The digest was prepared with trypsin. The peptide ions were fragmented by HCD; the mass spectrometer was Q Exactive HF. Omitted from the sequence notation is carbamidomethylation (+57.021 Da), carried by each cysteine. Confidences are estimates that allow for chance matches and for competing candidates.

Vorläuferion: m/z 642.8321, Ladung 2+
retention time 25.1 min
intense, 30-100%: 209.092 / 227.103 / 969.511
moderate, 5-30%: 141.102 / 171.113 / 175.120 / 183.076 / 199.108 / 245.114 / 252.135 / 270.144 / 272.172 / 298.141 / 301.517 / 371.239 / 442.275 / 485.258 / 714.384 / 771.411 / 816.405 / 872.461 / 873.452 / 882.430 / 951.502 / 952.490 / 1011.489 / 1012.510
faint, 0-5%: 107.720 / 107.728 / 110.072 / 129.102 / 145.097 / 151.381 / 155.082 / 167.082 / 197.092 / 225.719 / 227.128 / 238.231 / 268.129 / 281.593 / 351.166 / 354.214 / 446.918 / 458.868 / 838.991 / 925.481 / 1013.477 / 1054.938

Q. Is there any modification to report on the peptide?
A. Yes, namely acetylation on the N-terminus.

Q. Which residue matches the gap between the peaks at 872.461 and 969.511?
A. They sit 97.050 apart, and that matches proline (P) (residue mass 97.053).

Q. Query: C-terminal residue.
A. Arginine (R)

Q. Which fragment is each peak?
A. 175.120 y1 | 371.239 y3 | 442.275 y4 | 714.384 y7 | 771.411 y8 | 872.461 y9 | 969.511 y10 | 485.258 y10^2 | 245.114 b2 | 1011.489 b11 | 354.214 y3-NH3 | 951.502 y10-H2O | 952.490 y10-NH3 | 227.103 b2-H2O | 298.141 b3-H2O | 171.113 internal PT-CO | 199.108 internal PT | 252.135 internal TAP-H2O | 270.144 internal TAP

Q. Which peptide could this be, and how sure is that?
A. {"[+42.0106]-TTAPTGGNTAPVR": "99%"}

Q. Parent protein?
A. Transcriptional repressor (OGH68_11380, A0ABY6I4X4), residues 2 to 14.

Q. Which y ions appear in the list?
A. y1, y3, y4, y7, y8, y9 and y10.

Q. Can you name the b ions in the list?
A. b2 and b11.